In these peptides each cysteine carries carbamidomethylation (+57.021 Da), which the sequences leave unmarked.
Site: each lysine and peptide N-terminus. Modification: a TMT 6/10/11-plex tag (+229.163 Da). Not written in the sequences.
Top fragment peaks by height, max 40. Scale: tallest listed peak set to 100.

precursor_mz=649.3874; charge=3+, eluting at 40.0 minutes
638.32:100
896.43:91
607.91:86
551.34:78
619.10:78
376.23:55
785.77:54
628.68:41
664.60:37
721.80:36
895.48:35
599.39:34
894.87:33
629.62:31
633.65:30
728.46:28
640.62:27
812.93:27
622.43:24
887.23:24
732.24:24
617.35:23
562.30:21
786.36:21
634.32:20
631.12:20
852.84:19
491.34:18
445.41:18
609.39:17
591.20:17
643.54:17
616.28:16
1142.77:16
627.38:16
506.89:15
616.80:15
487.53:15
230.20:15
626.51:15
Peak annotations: {"b6^2": 607.91, "y7^2 or b5^2": 551.34, "y3": 619.10, "y1": 376.23, "b9^2": 785.77, "b7^2": 664.60, "b8^2": 728.46, "y4": 732.24, "y2": 491.34, "prec-H2O^3": 643.54, "y8^2": 616.28, "y6^2 or b4^2": 487.53}
Likeliest peptide: EKEQQLLQDK [very high]
Calculated monoisotopic mass: 1945.1453 Da
Error: -2.5 ppm
Share of listed intensity explained: 39%
Protein: Arginine/serine-rich protein PNISR (Pnisr, A2AJT4)

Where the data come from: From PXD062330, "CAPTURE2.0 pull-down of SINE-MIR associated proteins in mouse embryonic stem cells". Organism of origin: Mus musculus. Sample details: strain: embryonic stem cells; material: cells; extract: CAPTURE2.0 biotin pull-down (biotinylated dCas9 with MIR-targeting sgRNAs). Proteins were digested with trypsin. Fragmentation by CID; spectra measured on Orbitrap Eclipse. Expect fragment mass errors of up to 0.5 m/z.